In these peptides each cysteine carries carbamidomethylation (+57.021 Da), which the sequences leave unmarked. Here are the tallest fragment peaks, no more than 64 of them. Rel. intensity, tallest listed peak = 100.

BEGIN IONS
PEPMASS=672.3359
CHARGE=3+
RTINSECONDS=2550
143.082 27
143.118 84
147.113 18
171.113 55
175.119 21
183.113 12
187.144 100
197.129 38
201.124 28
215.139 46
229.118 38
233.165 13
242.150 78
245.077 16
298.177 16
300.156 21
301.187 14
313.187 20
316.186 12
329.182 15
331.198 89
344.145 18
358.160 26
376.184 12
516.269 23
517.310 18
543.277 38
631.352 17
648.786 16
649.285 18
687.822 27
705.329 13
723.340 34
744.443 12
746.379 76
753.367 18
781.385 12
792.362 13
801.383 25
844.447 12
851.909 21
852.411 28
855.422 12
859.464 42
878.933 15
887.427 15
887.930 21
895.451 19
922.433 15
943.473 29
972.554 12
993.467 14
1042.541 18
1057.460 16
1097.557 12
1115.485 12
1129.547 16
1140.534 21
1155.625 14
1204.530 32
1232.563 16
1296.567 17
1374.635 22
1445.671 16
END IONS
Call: AAVATGVAGLFM[Oxidation]ETHPDPSK
Confidence: firm
Mods: oxidation on M12
Molecular formula: C88H139N23O29S
Mass error: +1.4 ppm
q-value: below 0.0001
Neutral mass: 2013.986 Da
Order not fixed by the main ion series: G6-V7, G9-L10, M12-E13, T14-H15, P16-D17, P18-S19
Peak assignments:
147.113 y1
331.198 y3
543.277 y5
781.385 y7
1057.460 y9
1204.530 y10
1374.635 y12
687.822 y12(2+)
1445.671 y13
723.340 y13(2+)
801.383 y15(2+)
851.909 y16(2+)
887.427 y17(2+)
143.082 b2
242.150 b3
313.187 b4
993.467 y9-CH4SO
1140.534 y10-CH4SO
329.182 VATG internal
852.411 y16(2+) M+1
887.930 y17(2+) M+1

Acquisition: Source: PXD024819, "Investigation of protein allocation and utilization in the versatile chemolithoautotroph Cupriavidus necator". The sample derives from Cupriavidus necator H16. Enzyme used for proteolysis: trypsin. MS instrument: Q Exactive HF | fragmentation: HCD.